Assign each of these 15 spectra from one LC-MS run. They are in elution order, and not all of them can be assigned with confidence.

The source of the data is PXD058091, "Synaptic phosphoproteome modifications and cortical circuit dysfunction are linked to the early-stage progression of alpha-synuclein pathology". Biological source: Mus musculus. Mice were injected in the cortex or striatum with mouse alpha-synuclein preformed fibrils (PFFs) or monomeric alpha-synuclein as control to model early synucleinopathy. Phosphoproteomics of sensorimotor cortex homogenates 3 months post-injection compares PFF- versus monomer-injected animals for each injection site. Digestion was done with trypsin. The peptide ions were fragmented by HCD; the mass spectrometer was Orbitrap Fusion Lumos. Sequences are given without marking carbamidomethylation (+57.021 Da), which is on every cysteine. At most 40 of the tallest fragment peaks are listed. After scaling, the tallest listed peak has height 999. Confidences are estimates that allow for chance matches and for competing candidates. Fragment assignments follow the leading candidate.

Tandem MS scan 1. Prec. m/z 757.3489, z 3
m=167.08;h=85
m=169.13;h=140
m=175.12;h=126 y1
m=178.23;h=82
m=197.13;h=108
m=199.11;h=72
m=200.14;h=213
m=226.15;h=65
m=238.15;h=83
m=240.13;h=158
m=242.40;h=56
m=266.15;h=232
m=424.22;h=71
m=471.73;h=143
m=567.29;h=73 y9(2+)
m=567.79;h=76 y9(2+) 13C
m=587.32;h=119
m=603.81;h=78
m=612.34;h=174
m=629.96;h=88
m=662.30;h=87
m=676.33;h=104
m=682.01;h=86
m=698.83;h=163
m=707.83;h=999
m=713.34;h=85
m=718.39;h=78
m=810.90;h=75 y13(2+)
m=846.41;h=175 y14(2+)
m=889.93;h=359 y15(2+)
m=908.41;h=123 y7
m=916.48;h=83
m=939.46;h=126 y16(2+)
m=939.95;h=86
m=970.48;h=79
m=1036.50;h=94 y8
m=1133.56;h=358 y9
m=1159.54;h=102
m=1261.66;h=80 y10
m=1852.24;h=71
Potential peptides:
1) AGS(ph)PVSATEEKPKETYPNER (fairly confident)
Modifications: phosphorylation on S3 | Bonds covered: 9 of 19 | Neutral mass: 2269.025 Da

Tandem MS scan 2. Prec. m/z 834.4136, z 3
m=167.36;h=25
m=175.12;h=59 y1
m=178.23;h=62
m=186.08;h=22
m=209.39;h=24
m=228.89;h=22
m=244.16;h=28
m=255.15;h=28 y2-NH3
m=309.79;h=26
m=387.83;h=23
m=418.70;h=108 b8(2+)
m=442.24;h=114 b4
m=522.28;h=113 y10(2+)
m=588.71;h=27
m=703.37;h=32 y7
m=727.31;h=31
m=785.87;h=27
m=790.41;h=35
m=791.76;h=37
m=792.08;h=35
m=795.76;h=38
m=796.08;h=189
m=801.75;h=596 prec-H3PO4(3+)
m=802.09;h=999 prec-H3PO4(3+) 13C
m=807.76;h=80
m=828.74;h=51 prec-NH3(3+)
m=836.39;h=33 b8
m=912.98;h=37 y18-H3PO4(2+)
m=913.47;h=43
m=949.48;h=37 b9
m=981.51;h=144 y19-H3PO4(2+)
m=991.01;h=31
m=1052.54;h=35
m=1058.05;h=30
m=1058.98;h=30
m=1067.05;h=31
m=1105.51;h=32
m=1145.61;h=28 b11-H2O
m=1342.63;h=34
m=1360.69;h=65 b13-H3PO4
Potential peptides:
1) ARVDHGAEIITQS(ph)PSRSSVASPR (leaning)
2) ARVDHGAEIIT(ph)QSPSRSSVASPR (doubtful)
The fragments leave the site open.
Neutral mass: 2500.219 Da

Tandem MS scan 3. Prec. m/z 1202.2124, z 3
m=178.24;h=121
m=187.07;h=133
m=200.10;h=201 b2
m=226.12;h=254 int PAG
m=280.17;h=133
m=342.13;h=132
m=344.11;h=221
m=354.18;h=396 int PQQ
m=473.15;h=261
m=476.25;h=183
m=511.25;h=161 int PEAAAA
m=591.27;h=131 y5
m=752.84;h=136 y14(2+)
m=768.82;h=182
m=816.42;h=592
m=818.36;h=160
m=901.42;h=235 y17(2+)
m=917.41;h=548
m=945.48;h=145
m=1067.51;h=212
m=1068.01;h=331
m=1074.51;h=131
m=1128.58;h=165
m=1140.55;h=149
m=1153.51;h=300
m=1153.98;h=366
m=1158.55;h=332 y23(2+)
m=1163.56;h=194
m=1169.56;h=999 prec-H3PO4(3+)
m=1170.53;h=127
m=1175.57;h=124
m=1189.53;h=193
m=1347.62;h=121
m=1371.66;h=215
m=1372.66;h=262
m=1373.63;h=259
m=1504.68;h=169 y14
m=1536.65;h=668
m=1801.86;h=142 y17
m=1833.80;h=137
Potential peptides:
1) AQEET(ph)PQQPEAAAAVTTPVTPAGHSHPETNSNEK (tentative)
2) AQEETPQQPEAAAAVTT(ph)PVTPAGHSHPETNSNEK (doubtful)
The fragments leave the site open.
Neutral mass: 3603.615 Da

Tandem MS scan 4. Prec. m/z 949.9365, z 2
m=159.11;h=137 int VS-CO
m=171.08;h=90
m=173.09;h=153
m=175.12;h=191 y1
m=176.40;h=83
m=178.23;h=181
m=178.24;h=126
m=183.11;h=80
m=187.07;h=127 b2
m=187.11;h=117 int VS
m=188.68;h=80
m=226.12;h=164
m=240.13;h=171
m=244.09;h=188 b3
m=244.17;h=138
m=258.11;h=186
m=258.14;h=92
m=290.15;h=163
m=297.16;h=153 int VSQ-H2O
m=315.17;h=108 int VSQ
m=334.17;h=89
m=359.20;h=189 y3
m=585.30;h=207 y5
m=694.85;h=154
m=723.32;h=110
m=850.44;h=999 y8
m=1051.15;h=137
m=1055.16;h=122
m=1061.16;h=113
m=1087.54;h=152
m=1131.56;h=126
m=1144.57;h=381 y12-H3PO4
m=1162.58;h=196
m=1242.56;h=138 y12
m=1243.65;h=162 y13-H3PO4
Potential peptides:
1) GEGVSQVGPGT(ph)PPAPESPR (confident)
Modifications: phosphorylation on T11 | Bonds covered: 7 of 18 | Neutral mass: 1897.858 Da

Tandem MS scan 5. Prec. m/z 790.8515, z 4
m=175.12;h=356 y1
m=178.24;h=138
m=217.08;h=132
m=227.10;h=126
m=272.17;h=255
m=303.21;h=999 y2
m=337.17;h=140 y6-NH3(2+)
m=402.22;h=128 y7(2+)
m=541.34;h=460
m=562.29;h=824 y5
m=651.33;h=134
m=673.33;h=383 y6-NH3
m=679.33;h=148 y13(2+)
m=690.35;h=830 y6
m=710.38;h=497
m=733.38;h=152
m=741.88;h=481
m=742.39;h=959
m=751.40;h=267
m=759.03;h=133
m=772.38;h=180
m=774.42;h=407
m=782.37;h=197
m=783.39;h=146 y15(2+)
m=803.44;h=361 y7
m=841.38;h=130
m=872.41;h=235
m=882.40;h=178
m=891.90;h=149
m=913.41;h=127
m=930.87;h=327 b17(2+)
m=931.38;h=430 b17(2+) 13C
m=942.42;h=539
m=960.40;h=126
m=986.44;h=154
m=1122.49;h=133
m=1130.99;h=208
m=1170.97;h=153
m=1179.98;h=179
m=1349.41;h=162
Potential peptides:
1) LDVS(ph)HSDTEESVTDHAGPPSSELQGSDKR (doubtful)
2) LDVSHS(ph)DTEESVTDHAGPPSSELQGSDKR (doubtful)
3) LDVSHSDTEES(ph)VTDHAGPPSSELQGSDKR (doubtful)
4) LDVSHSDT(ph)EESVTDHAGPPSSELQGSDKR (doubtful)
The fragments leave the site open.
Neutral mass: 3159.377 Da

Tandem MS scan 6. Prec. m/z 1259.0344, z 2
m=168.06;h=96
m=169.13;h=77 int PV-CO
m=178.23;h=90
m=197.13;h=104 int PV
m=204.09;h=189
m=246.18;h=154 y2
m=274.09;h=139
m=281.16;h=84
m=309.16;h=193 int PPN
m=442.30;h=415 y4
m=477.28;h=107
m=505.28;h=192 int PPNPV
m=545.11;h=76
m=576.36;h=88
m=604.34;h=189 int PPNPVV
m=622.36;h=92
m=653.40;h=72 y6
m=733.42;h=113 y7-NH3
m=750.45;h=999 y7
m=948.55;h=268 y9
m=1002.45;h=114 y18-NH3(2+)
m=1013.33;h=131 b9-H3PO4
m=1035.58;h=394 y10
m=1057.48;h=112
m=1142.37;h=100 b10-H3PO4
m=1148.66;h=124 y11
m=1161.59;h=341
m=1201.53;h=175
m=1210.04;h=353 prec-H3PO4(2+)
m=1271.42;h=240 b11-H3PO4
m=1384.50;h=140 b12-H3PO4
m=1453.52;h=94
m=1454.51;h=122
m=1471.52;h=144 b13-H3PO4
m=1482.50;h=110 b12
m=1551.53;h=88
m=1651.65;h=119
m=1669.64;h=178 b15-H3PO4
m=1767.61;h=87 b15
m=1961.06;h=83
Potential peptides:
1) S(ph)NSQCDSHDEEISPTPPNPVVK (tentative)
2) SNS(ph)QCDSHDEEISPTPPNPVVK (doubtful)
3) SNSQCDS(ph)HDEEISPTPPNPVVK (doubtful)
The fragments leave the site open.
Neutral mass: 2516.054 Da

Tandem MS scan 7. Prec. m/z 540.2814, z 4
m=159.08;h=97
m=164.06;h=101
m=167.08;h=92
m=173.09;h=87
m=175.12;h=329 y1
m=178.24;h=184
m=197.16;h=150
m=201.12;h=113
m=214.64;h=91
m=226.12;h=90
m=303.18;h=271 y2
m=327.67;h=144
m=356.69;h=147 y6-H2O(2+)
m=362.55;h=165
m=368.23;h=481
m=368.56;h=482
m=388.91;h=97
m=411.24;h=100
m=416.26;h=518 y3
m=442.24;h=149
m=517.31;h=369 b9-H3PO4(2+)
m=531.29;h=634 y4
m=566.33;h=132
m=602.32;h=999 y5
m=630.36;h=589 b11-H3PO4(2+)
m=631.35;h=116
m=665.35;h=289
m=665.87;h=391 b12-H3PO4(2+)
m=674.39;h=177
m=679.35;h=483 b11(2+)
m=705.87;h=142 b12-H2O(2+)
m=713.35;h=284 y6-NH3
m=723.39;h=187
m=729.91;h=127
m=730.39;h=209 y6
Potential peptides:
1) KLQLERPVS(ph)PEAQADLQR (fairly confident)
Modifications: phosphorylation on S9 | Bonds covered: 7 of 17 | Neutral mass: 2157.096 Da

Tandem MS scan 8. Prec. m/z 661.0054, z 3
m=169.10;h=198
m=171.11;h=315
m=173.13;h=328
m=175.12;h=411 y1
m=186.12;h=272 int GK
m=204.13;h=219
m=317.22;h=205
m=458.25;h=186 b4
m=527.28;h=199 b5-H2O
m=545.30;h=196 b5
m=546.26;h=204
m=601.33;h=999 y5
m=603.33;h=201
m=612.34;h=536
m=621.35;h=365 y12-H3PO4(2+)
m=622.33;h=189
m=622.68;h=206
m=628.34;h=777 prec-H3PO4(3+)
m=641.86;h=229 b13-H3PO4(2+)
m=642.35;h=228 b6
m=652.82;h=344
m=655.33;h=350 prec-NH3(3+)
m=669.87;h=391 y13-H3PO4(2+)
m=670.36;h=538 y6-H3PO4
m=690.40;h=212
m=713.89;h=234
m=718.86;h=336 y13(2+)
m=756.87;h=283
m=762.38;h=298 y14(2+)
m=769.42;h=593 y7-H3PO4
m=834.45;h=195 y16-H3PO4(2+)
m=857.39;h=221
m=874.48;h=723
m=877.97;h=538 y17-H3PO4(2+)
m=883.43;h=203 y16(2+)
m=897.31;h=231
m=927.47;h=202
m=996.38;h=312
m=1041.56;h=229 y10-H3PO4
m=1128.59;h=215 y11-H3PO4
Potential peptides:
1) KSLESPLSSGKVS(ph)PESIR (confident)
Modifications: phosphorylation on S13 | Bonds covered: 6 of 17 | Neutral mass: 1979.994 Da

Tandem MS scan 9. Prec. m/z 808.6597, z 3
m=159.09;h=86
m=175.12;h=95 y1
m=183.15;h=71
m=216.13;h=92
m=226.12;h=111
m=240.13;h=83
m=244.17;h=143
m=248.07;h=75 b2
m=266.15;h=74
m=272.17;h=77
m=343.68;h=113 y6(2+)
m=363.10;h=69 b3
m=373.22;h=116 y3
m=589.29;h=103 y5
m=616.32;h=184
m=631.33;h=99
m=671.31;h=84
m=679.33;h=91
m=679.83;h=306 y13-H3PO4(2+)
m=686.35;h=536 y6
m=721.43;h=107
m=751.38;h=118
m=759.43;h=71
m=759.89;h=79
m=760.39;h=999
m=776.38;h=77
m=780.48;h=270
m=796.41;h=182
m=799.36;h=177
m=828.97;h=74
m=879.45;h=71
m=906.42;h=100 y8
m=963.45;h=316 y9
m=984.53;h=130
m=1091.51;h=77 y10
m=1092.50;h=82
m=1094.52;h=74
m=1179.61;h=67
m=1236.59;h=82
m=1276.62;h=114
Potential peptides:
1) SCDELS(ph)PVS(ph)PTQGGYPSEPTR (leaning)
2) SCDELS(ph)PVSPT(ph)QGGYPSEPTR (doubtful)
The fragments leave the site open.
Neutral mass: 2422.957 Da

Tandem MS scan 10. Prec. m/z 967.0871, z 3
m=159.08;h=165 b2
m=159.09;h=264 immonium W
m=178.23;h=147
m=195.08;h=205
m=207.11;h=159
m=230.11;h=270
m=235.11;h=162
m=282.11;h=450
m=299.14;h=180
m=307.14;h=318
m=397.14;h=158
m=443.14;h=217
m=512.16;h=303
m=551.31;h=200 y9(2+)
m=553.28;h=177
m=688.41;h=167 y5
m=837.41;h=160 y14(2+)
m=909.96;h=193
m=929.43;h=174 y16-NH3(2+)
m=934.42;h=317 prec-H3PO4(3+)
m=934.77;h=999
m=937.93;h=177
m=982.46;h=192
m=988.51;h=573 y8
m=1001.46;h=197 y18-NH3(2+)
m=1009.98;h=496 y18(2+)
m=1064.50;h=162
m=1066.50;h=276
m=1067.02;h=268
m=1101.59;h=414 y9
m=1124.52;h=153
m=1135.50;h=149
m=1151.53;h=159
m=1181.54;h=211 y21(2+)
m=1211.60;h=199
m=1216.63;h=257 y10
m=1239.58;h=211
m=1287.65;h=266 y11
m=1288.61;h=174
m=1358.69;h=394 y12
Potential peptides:
1) SAS(ph)PDDDLGSSNWEAADLGNEERKQK (fairly confident)
Modifications: phosphorylation on S3 | Bonds covered: 10 of 25 | Neutral mass: 2898.239 Da

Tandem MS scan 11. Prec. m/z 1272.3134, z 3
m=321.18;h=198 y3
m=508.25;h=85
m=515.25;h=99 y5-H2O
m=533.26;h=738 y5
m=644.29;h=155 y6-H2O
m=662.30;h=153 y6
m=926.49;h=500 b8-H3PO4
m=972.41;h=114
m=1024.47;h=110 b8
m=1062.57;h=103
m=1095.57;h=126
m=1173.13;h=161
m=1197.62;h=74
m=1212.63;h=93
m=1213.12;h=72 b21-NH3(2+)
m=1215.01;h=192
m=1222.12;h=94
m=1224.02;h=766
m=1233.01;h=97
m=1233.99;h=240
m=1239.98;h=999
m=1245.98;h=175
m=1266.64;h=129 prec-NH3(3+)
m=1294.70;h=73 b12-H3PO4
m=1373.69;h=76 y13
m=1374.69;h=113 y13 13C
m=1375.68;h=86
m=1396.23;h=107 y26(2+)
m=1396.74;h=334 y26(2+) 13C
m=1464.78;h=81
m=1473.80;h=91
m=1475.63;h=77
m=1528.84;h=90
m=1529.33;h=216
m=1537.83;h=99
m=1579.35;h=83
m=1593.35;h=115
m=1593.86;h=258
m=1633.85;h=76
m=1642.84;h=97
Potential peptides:
1) MNQLLSRT(ph)PALSPQRPLTTQQPQSGTLKEPDSSK (doubtful)
2) MNQLLS(ph)RTPALSPQRPLTTQQPQSGTLKEPDSSK (doubtful)
The fragments leave the site open.
Neutral mass: 3813.918 Da

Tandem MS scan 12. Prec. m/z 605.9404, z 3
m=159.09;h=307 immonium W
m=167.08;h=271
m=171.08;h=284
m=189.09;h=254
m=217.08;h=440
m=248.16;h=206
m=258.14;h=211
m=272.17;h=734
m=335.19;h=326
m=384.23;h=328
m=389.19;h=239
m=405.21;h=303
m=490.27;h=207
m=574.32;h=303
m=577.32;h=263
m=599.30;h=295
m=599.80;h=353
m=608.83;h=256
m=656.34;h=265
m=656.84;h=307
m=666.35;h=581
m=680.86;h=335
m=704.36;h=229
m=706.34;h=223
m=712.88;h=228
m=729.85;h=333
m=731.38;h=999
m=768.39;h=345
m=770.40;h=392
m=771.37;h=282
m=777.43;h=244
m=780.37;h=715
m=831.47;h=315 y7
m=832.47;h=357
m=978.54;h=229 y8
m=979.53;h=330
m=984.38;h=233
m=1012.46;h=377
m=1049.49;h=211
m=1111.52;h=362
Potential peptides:
1) NSWDS(ph)PAFSNDVIRK (doubtful)
2) NS(ph)WDSPAFSNDVIRK (doubtful)
The fragments leave the site open.
Neutral mass: 1814.799 Da

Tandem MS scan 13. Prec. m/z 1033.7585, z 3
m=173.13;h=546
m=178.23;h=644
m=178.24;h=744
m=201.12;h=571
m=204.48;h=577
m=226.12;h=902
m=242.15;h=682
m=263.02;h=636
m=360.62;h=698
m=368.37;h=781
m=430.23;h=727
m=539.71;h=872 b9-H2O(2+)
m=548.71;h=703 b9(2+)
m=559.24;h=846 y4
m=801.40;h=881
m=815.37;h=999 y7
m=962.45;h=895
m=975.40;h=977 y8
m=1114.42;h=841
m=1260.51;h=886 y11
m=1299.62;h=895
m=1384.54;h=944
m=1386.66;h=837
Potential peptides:
1) HNS(ph)FDTVNTALVEDSEGLDCAGQHCSR (doubtful)
2) HNSFDT(ph)VNTALVEDSEGLDCAGQHCSR (doubtful)
3) HNSFDTVNT(ph)ALVEDSEGLDCAGQHCSR (doubtful)
The fragments leave the site open.
Neutral mass: 3098.254 Da

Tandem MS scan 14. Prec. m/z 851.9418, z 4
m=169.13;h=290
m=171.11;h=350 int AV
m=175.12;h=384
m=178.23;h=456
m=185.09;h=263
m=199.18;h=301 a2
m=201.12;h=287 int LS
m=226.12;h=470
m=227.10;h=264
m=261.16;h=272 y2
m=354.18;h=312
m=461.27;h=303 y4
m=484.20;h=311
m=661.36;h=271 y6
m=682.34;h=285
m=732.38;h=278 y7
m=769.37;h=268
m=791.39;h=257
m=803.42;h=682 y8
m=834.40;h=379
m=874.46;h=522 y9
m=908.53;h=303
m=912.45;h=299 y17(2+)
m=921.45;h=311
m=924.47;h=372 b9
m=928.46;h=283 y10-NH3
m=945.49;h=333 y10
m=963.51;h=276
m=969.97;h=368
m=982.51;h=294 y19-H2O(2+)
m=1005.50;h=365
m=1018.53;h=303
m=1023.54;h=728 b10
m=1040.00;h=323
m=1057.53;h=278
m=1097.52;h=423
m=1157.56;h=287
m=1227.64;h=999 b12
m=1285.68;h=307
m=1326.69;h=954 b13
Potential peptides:
1) ILSDVTHSAVFGVPASKS(ph)TQLLQAAAAEASLNK (doubtful)
2) ILSDVTHSAVFGVPAS(ph)KSTQLLQAAAAEASLNK (doubtful)
3) ILSDVTHSAVFGVPASKST(ph)QLLQAAAAEASLNK (doubtful)
The fragments leave the site open.
Neutral mass: 3403.738 Da

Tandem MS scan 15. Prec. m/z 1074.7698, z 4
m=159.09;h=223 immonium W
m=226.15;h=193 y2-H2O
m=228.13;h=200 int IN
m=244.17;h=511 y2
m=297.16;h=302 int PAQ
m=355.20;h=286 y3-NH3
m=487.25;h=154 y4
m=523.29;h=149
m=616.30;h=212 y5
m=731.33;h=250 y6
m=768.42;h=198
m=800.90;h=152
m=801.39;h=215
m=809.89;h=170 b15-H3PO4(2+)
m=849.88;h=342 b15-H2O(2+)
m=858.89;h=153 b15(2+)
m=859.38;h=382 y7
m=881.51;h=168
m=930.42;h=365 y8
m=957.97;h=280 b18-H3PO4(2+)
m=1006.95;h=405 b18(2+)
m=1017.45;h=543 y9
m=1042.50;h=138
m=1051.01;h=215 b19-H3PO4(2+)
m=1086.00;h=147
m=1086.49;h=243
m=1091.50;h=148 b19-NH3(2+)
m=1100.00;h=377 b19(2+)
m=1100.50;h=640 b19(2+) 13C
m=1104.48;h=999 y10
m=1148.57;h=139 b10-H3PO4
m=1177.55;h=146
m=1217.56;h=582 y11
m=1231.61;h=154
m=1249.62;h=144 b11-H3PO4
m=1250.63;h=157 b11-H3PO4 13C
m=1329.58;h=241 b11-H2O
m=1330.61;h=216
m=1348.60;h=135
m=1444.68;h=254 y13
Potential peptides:
1) LRTES(ph)IEEHATPNSAPAQWPGVSSLINLLSSAQDEDQPK (tentative)
2) LRT(ph)ESIEEHATPNSAPAQWPGVSSLINLLSSAQDEDQPK (doubtful)
3) LRTESIEEHAT(ph)PNSAPAQWPGVSSLINLLSSAQDEDQPK (doubtful)
The fragments leave the site open.
Neutral mass: 4295.050 Da